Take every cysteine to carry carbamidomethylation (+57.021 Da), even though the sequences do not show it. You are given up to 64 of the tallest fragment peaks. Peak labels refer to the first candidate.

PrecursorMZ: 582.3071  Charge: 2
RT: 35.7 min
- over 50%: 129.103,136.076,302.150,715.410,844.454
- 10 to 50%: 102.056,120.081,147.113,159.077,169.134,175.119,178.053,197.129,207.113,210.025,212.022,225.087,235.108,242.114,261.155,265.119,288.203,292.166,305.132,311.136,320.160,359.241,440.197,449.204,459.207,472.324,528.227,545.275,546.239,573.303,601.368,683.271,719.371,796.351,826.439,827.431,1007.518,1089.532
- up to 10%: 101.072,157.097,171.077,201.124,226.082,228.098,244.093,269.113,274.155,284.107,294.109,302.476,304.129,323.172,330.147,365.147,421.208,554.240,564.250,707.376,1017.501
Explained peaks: {"imm. Q": 101.072, "imm. E": 102.056, "a1": 129.103, "imm. Y": 136.076, "b1": 157.097, "y1": 175.119, "y2": 288.203, "a2": 292.166, "b2-H2O": 302.150, "b2": 320.160, "y3": 359.241, "a3": 421.208, "b3": 449.204, "parent-H2O++": 573.303, "y6": 715.410, "y7-H2O": 826.439, "y7-NH3": 827.431, "y7": 844.454, "y8": 1007.518}
Best candidate: [+27.9949]-KYEQEVALR
Match confidence: high, 85%
Molecular formula: C51H82N14O17 | Precursor error: +1.2 ppm | Intensity explained: 54% | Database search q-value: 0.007 | Neutral mass: 1162.600 Da

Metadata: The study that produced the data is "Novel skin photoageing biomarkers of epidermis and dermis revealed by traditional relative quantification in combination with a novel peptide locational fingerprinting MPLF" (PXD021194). Species of origin: Homo sapiens. Cleaved with trypsin. Tandem mass spectra were obtained on Q Exactive by means of HCD fragmentation.